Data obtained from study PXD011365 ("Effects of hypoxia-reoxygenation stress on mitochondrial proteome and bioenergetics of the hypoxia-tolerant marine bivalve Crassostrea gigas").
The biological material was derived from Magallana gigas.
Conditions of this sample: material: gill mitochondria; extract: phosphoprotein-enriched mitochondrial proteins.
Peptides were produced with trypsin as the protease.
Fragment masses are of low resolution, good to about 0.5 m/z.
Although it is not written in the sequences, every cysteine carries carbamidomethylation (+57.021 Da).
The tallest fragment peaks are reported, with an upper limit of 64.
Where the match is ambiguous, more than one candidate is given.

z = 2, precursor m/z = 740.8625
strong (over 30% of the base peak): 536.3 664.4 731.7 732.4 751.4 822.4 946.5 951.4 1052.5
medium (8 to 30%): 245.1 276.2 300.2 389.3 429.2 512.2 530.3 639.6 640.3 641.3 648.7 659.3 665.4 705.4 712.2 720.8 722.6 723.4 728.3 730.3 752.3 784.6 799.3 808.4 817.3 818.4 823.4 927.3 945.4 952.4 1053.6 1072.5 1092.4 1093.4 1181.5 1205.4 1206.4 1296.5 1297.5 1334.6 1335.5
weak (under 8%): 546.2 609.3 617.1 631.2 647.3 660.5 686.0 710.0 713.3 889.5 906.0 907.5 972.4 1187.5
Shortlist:
1. AIDETEASQFLEK, near certain
Mods: none; Elemental formula: C64H101N15O25; Calculated mass: 1479.7093 Da; Mass error: +0.8 ppm; Explained intensity: 77%; Bonds covered: 12 of 12; Order not fixed by the main ion series: none
Fragment ions: {"276.2": "y2", "389.3": "y3", "536.3": "y4", "664.4": "y5", "751.4": "y6", "822.4": "y7", "951.4": "y8", "1052.5": "y9", "1181.5": "y10", "1296.5": "y11", "648.7": "y11(2+)", "705.4": "y12(2+)", "300.2": "b3", "429.2": "b4", "530.3": "b5", "659.3": "b6", "730.3": "b7", "817.3": "b8", "945.4": "b9", "1092.4": "b10", "1205.4": "b11", "1334.6": "b12", "647.3": "y5-NH3", "512.2": "b5-H2O", "641.3": "b6-H2O", "712.2": "b7-H2O", "799.3": "b8-H2O", "927.3": "b9-H2O", "1187.5": "b11-H2O", "631.2": "a6", "731.7": "precursor-H2O(2+)", "665.4": "y5 iso1", "713.3": "b7-H2O iso1", "752.3": "y6 iso1", "818.4": "b8 iso1", "823.4": "y7 iso1", "952.4": "y8 iso1", "1053.6": "y9 iso1", "1093.4": "b10 iso1", "1206.4": "b11 iso1", "1297.5": "y11 iso1", "1335.5": "b12 iso1"}